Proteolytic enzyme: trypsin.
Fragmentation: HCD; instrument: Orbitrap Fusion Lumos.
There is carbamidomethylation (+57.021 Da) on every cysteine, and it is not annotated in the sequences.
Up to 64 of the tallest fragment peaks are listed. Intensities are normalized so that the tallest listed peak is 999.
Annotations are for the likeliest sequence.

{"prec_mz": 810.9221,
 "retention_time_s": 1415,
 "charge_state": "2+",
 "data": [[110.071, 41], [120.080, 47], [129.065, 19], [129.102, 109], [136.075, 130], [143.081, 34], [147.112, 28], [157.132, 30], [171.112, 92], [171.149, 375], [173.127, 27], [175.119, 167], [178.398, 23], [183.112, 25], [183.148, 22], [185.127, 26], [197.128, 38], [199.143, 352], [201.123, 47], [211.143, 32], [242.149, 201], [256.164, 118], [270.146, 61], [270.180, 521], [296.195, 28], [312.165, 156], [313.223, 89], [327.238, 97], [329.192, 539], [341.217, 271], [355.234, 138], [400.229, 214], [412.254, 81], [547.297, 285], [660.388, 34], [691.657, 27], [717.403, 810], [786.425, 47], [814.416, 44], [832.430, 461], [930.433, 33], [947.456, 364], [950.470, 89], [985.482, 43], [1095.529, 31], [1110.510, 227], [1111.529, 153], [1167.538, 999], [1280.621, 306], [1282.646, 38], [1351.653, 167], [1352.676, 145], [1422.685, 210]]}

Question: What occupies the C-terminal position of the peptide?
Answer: That is arginine (R).

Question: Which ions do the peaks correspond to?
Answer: 175.119 = y1 | 329.192 = y3 | 400.229 = y4 | 547.297 = y5 | 717.403 = y7 | 832.430 = y8 | 947.456 = y9 | 1110.510 = y10 | 1167.538 = y11 | 1280.621 = y12 | 1351.653 = y13 | 1422.685 = y14 | 199.143 = b2 | 270.180 = b3 | 341.217 = b4 | 312.165 = y3-17 | 930.433 = y9-17 | 171.149 = a2 | 313.223 = a4 | 143.081 = internal AA | 157.132 = internal AL-28 | 171.112 = internal VA | 185.127 = internal AL | 242.149 = internal VAA | 256.164 = internal AAL | 355.234 = internal VAAL | 120.080 = F immonium | 136.075 = Y immonium

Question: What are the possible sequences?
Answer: VVAALGYDN[Deamidated]GIFAPGR
Confidence in the match: very strong, 99%

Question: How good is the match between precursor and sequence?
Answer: Calculated m/z: 810.9227; error: -0.7 ppm.

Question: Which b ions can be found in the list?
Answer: b2, b3 and b4.